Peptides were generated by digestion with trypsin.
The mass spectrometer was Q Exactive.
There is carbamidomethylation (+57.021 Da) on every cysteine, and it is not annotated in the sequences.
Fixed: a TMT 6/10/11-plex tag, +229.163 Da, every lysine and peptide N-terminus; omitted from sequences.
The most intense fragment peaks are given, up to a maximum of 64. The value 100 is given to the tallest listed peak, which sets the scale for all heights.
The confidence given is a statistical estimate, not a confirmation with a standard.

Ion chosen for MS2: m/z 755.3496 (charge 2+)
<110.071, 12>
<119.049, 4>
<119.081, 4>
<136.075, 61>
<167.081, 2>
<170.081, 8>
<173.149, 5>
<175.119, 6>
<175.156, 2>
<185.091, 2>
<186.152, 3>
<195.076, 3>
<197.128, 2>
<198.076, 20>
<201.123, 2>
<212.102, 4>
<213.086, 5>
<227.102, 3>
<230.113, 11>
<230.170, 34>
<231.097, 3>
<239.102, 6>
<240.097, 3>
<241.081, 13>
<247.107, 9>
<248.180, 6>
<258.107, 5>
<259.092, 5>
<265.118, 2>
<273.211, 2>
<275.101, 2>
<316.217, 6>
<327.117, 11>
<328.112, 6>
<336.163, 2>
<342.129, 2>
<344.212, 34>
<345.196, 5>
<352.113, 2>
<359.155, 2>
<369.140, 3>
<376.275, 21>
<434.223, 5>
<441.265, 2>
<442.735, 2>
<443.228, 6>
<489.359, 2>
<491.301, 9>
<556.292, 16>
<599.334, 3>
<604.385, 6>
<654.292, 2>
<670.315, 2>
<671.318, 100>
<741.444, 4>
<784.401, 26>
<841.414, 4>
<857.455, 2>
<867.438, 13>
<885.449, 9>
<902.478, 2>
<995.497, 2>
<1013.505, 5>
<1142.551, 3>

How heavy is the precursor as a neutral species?
Applying (m/z − 1.00728) × 2 yields 1508.685 Da.

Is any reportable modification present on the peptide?
No, none to report.

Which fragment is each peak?
* 136.08 = Y immonium
* 185.09 = int(PD-CO)
* 212.10 = int(TQ-H2O)
* 213.09 = int(PD)
* 230.11 = int(TQ)
* 230.17 = cleaved tag
* 231.10 = int(EE-CO)
* 239.10 = y2
* 240.10 = int(QE-H2O)
* 241.08 = int(EE-H2O)
* 258.11 = int(QE)
* 259.09 = int(EE)
* 316.22 = a1
* 328.11 = int(PDD)
* 344.21 = b1
* 359.16 = int(TQE)
* 441.27 = b2
* 556.29 = b3
* 654.29 = b4-NH3
* 671.32 = b4
* 784.40 = b5
* 857.46 = a6
* 867.44 = b6-H2O
* 885.45 = b6
* 995.50 = b7-H2O
* 1013.51 = b7
* 1142.55 = b8

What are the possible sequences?
NPDDITQEEYG
Certainty: almost certain, 99%